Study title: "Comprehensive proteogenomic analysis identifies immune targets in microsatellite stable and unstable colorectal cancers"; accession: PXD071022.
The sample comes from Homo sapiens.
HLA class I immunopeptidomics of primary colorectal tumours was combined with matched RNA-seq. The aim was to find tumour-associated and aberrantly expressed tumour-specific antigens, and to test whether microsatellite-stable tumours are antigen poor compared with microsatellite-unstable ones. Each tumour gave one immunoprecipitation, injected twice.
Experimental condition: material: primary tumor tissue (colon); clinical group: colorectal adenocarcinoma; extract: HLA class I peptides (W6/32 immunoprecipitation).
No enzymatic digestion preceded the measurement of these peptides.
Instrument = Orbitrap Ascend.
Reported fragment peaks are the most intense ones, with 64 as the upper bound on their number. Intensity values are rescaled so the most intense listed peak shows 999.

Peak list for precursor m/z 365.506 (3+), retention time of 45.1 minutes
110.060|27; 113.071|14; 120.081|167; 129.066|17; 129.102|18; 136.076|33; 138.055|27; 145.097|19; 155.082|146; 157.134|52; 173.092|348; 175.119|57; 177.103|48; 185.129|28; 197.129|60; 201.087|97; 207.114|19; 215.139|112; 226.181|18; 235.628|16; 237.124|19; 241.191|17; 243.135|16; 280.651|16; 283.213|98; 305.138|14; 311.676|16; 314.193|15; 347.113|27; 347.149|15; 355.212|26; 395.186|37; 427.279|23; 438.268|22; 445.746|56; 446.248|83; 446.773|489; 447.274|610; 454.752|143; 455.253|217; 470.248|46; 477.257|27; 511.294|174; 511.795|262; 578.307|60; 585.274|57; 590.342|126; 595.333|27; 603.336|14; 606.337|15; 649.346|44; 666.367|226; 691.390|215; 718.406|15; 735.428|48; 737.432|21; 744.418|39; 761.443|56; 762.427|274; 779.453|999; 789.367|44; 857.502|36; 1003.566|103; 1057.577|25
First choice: GTFGFDGHTR (fairly high, 90%)
Modifications: none; Molecular formula: C48H67N15O15
Fragment annotation: 120.081: imm(F); 175.119: y1; 207.114: y3^2+; 235.628: y4^2+; 395.186: y7^2+; 470.248: y4; 585.274: y5; 789.367: y7